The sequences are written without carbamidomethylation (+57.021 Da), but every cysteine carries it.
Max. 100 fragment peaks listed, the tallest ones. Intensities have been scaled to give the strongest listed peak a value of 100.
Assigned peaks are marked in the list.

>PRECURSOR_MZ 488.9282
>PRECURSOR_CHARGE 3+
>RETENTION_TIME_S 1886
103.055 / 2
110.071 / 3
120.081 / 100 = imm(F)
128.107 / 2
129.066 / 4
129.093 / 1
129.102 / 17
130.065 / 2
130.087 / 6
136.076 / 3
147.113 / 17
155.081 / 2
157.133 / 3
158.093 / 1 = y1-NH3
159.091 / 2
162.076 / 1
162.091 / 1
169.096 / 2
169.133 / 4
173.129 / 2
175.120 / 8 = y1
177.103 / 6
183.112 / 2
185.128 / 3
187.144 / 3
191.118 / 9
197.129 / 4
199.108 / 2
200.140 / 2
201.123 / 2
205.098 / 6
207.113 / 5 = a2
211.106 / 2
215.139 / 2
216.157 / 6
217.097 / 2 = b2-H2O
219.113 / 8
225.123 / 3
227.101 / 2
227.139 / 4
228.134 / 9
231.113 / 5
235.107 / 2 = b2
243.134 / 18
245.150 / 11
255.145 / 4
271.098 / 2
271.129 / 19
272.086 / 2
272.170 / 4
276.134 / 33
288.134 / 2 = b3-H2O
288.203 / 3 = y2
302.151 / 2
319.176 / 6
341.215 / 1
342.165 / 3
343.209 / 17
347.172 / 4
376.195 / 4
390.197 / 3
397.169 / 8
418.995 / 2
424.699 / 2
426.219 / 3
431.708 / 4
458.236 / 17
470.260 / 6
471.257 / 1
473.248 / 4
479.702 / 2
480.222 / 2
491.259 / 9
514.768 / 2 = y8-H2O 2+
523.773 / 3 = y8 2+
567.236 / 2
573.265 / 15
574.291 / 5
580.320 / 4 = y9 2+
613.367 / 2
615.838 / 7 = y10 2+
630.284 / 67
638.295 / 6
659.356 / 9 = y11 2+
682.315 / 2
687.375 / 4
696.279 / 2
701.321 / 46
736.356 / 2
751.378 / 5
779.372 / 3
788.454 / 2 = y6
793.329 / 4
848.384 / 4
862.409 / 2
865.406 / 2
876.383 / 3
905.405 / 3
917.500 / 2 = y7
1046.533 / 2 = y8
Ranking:
- FSALEEKDKELR, 0.99
PTMs: none
Formula: C64H105N17O22
Calculated mass: 1463.7620 Da
Precursor error: +0.5 ppm
Explained intensity: 23%
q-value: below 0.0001
Neutral mass: 1463.763 Da
Order not fixed by the main ion series: K7-E10

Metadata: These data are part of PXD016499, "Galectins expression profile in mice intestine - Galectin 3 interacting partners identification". The biological source of the sample is Mus musculus. Recorded for this sample: strain: C57BL/6; material: jejunum enterocytes. Digestion protease: trypsin. The fragmentation method was HCD.